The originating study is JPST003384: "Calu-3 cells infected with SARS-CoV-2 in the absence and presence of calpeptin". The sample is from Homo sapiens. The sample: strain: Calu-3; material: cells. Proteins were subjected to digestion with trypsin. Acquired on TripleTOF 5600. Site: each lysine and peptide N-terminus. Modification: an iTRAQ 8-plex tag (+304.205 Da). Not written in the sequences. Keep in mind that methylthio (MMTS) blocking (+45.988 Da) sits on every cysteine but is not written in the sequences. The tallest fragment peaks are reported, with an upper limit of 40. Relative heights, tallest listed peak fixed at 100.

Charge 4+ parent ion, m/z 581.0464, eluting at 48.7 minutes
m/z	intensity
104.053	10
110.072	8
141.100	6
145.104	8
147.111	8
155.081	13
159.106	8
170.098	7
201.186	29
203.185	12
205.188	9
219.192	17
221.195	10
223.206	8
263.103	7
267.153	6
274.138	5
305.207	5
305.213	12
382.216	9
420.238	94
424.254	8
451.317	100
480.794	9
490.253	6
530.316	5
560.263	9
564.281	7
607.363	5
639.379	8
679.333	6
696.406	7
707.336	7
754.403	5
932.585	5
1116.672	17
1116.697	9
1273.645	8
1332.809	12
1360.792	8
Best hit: DPPHNNFFFFDGMK (90%)
Monoisotopic mass: 2320.1560 Da
Mass error: +0.2 ppm
Intensity explained: 49%
Bonds covered: 6 of 13
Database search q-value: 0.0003
Species: Homo sapiens
Precursor neutral mass: 2320.156 Da
Residues whose order the peaks leave open: P2-N6, G12-M13
Peak assignments:
- y1, 451.317
- b1, 420.238
- tag ion, 305.213
- imm(M), 104.053
- imm(H), 110.072
- y3, 639.379
- b8, 1273.645
- internal FD, 263.103
- b6²⁺, 490.253
- y4, 754.403